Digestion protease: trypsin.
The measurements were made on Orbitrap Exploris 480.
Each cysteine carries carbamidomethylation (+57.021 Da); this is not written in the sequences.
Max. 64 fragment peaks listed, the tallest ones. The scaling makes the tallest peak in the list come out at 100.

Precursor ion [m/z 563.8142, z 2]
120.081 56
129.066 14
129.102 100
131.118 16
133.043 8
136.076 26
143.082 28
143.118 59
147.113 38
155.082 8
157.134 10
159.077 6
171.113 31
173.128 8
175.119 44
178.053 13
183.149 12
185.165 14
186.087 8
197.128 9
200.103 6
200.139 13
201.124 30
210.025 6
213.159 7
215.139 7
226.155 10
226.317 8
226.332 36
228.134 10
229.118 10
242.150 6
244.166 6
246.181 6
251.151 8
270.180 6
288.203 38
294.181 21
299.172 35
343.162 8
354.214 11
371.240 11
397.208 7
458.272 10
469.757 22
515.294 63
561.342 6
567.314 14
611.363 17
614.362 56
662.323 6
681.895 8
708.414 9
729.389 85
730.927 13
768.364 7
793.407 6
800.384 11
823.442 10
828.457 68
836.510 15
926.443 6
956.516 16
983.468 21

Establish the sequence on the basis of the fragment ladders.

Neutral mass 1125.614 Da (precursor m/z 563.8142, 2+).

The y series is read from the C-terminus and starts from water plus a proton (19.018):
y1 175.119: +156.101 = R
y3 371.240: +196.121 = maybe P + V; order not shown
y4 458.272: +87.032 = S
y5 515.294: +57.022 = G
y6 614.362: +99.068 = V
y7 729.389: +115.027 = D
y8 828.457: +99.068 = V
y9 956.516: +128.059 = Q
The gap from the last y ion to the whole peptide (MH+) is 170.11, which corresponds to maybe A + V, or G + L/I; order not shown

b series, N-terminal residue first, counted from a proton (1.007):
b2 171.113: +170.106 = maybe A + V, or G + L/I; order not shown
b3 299.172: +128.059 = Q

These steps get as far as (170.106 Da)QVDVGS(196.121 Da)R, leaving the gaps open.

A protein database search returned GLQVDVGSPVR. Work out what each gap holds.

170.106 Da is GL, whose residues add up to 170.106.
196.121 Da is PV, whose residues add up to 196.121.
Total: 1125.614 Da calculated, 1125.614 Da from the precursor.

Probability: 0.99
Interpreted peaks:
m/z 143.118: a2
m/z 171.113: b2
m/z 175.119: y1
m/z 299.172: b3
m/z 343.162: int(QVD)
m/z 354.214: y3-NH3
m/z 371.240: y3
m/z 458.272: y4
m/z 469.757: y9-H2O++
m/z 515.294: y5
m/z 614.362: y6
m/z 729.389: y7
m/z 828.457: y8
m/z 956.516: y9